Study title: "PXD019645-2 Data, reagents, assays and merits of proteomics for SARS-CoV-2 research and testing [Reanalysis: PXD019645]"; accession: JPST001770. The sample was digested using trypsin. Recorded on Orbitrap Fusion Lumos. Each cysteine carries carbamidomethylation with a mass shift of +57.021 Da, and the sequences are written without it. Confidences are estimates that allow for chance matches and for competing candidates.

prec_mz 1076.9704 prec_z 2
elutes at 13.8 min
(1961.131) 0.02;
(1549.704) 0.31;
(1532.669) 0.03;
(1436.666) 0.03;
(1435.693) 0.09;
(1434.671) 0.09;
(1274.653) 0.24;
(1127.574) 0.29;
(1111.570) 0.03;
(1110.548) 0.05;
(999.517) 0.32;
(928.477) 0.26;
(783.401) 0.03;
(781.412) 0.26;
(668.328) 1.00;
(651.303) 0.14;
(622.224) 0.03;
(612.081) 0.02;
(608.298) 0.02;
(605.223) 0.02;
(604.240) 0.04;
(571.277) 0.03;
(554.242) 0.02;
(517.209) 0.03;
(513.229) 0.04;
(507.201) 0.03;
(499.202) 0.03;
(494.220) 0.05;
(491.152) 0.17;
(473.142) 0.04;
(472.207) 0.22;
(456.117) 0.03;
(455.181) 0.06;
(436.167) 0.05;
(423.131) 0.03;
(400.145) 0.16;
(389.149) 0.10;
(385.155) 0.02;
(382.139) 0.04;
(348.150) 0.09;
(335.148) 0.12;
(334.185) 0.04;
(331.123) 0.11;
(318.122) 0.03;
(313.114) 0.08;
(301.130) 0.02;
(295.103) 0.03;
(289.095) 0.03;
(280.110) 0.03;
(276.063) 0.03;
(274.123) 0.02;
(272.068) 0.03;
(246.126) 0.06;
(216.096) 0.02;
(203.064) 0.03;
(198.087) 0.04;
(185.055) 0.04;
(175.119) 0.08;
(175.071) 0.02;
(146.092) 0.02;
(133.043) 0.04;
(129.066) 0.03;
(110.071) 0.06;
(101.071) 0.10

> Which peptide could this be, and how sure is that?
DSQCIDCFQAFLPVHCR, 99%

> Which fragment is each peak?
175.119,y1
335.148,y2
472.207,y3
571.277,y4
668.328,y5
781.412,y6
928.477,y7
999.517,y8
1127.574,y9
1274.653,y10
1434.671,y11
1549.704,y12
203.064,b2
331.123,b3
491.152,b4
604.240,b5
318.122,y2-NH3
455.181,y3-NH3
554.242,y4-NH3
651.303,y5-NH3
1110.548,y9-NH3
1532.669,y12-NH3
185.055,b2-H2O
313.114,b3-H2O
473.142,b4-H2O
175.071,a2
198.087,internal SQ-H2O
216.096,internal SQ
246.126,internal CI-CO
274.123,internal CI
276.063,internal DC
289.095,internal QC
334.185,internal PVH
389.149,internal CID
423.131,internal DCF
436.167,internal CFQ
494.220,internal PVHC
507.201,internal CFQA
517.209,internal QCID
101.071,imm. Q
110.071,imm. H
133.043,imm. C(cam)

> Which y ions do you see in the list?
y1, y2, y3, y4, y5, y6, y7, y8, y9, y10, y11 and y12.

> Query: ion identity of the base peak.
You are looking at y5 at m/z 668.328, which corresponds to the last 5 residues (PVHCR), charge 1+.